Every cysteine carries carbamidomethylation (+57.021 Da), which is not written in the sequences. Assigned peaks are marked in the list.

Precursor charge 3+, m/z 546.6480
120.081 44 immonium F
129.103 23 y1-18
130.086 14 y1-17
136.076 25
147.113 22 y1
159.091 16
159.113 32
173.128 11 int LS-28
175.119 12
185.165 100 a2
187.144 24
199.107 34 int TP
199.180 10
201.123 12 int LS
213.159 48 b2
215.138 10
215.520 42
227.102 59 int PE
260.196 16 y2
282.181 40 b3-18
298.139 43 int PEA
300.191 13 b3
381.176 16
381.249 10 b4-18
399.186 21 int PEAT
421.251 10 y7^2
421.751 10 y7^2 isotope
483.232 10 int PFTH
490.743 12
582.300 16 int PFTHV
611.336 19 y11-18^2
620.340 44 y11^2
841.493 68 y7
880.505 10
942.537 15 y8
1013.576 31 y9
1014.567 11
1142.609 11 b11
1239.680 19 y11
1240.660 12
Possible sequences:
  VLSVPEATPFTHVLK | confident
Mods: none
Formula: C77H124N18O21
Precursor mass error: +2.0 ppm
Bond coverage: 9 of 14

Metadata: Proteins were subjected to digestion with trypsin. Instrument = Q Exactive HF-X; fragmentation = HCD.